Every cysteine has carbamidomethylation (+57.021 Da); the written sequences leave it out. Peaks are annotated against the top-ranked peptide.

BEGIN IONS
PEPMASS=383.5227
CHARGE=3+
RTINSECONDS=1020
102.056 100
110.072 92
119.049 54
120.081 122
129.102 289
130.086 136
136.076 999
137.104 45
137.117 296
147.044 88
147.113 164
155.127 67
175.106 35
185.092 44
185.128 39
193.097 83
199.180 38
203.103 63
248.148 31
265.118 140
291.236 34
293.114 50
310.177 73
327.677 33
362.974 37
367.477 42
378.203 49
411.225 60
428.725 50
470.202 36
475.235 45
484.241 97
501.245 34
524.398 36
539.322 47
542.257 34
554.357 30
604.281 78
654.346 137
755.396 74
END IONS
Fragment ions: 102.056 -> immonium E; 129.102 -> y1-H2O; 130.086 -> y1-NH3; 136.076 -> immonium Y; 147.113 -> y1; 185.092 -> internal TT-H2O; 203.103 -> internal TT; 265.118 -> a2; 293.114 -> b2; 310.177 -> y2; 327.677 -> y5^2; 378.203 -> y6^2; 411.225 -> y3; 428.725 -> y7^2; 484.241 -> y8-H2O^2; 539.322 -> y4; 654.346 -> y5; 755.396 -> y6
Best candidate: YETTN(+0.98)KTYK 0.99
Theoretical neutral mass: 1147.5397 Da
Matched intensity: 65%
Source protein: Lysosome-associated membrane glycoprotein 2 (LAMP2, P13473)
Protein positions: 54-62
Taxon: Homo sapiens
Observed mass: 1147.546 Da

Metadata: Species sampled: Homo sapiens. Conditions of this sample: material: prostate tissue, FFPE radical prostatectomy; extract: whole cell protein extract, FASP digest; method: super-SILAC spike-in, SAX fractionation, Q Exactive. Proteolysis was carried out with trypsin. Fragmentation = HCD.